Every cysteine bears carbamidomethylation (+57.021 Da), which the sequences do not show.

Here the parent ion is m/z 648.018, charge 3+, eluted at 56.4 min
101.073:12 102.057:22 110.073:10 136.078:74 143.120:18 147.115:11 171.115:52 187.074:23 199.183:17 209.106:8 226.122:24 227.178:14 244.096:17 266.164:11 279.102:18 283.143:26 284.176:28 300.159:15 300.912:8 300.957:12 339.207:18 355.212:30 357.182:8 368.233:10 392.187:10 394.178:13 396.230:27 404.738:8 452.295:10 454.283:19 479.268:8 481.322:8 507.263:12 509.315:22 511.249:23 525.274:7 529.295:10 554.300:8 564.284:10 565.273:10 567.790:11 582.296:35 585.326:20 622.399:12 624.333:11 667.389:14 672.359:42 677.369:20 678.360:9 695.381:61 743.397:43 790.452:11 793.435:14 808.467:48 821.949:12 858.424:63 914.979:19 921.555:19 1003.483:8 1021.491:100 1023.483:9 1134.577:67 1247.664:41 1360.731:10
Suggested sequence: LGEGPQIIIYDASMVAHK
Estimated confidence: confident, 99%
Modified residues: none
Formula: C87H140N22O26S
Calculated mass: 1941.0030 Da
Bond coverage: 16 of 17
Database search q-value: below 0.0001
Observed mass: 1941.032 Da
Residues whose order the peaks leave open: P5-Q6
Peak assignments:
147.12	y1
284.18	y2
355.21	y3
454.28	y4
585.33	y5
672.36	y6
743.40	y7
858.42	y8
1021.49	y9
511.25	y9^2
1134.58	y10
567.79	y10^2
1247.66	y11
624.33	y11^2
793.44	y14^2
821.95	y15^2
914.98	y17^2
171.12	b2
300.16	b3
357.18	b4
582.30	b6
695.38	b7
808.47	b8
921.56	b9
266.16	y2-H2O
1003.48	y9-H2O
564.28	b6-H2O
565.27	b6-NH3
677.37	b7-H2O
678.36	b7-NH3
790.45	b8-H2O
143.12	a2
554.30	a6
667.39	a7
187.07	int GE
199.18	int II-CO
209.11	int AH
226.12	int PQ
227.18	int II
244.10	int GEG
279.10	int YD
283.14	int GPQ
339.21	int PQI
392.19	int IYD
396.23	int GPQI
452.30	int PQII
101.07	imm Q
102.06	imm E
110.07	imm H
136.08	imm Y

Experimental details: Experimental condition: material: bacterial cells; medium: meat simulation medium; time: exponential growth phase. Proteins were subjected to digestion with trypsin. The fragmentation method was HCD, and the measurements were made on Q Exactive HF-X.